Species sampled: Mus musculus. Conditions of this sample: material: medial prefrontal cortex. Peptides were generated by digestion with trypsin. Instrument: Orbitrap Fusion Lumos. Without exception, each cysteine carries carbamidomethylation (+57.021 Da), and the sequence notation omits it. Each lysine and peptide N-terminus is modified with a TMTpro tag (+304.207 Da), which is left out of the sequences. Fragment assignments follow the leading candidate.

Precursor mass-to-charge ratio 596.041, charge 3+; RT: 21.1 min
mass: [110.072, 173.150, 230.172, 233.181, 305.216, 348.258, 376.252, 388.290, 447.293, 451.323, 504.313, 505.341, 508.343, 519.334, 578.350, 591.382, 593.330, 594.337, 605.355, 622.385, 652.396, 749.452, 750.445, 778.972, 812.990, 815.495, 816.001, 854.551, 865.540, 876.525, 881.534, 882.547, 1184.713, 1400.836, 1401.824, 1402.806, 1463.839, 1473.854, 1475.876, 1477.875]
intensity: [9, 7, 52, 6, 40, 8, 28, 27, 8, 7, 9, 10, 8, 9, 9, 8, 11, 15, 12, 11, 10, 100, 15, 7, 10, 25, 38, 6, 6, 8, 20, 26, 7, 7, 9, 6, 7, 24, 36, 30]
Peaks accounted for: y1 +K = 451.323, y2 +G = 508.343, y4 +GS = 652.396, y5 +P = 749.452, y6^2 +K = 591.382, b1 +A = 376.252, b2 +A = 447.293, b3 +G = 504.313, b4 +T = 605.355, b5^2 +K = 519.334, y3-NH3 = 578.350, a1 = 348.258, intact tag = 305.216
Possible identities:
1. AAGTKPGSGK, probability 0.99
Formula: C60[13C]21H139N15[15N]6O22 | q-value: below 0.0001 | From protein: Nucleolar and coiled-body phosphoprotein 1 (Nolc1, E9Q5C9) | Species: Mus musculus | Measured neutral mass: 1785.101 Da | Stretches of unproven order: G7-S8